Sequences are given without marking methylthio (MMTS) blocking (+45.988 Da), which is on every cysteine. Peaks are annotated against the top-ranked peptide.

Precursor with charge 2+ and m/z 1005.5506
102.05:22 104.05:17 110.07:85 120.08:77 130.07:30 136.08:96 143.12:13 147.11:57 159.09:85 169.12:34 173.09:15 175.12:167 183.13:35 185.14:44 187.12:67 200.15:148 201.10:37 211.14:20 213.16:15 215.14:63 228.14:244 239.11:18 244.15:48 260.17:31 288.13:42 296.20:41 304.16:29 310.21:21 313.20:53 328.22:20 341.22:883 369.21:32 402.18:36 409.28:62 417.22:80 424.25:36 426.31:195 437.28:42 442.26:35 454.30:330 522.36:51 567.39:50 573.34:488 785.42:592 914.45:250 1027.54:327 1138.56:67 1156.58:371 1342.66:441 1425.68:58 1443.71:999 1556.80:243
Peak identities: 1443.71 = y12; 341.22 = b3; 785.42 = y7; 573.34 = y5; 1342.66 = y11; 1156.58 = y10; 454.30 = b4; 1027.54 = y9; 914.45 = y8; 1556.80 = y13; 426.31 = a4; 175.12 = y1; 159.09 = W immonium; 215.14 = int(IT); 567.39 = b5; 288.13 = int(TW); 437.28 = b4-NH3; 442.26 = int(NLIT); 304.16 = y2; 310.21 = int(LIT-H2O); 328.22 = int(LIT); 213.16 = int(VL)
Call: LLNLITWELEPDGVLER
Assignment confidence: 99%
Mods: none; Formula: C92H148N22O28; Bonds covered: 11 of 16; Protein: Dickkopf-related protein 3 (DKK3, Q90839); Order not shown by the fragments: L1-N3, P11-D12, G13-L15

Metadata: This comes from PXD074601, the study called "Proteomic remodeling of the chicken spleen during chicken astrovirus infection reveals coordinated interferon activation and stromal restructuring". Sample source (organism): Gallus gallus. Cleaved with trypsin. The instrument was Q Exactive.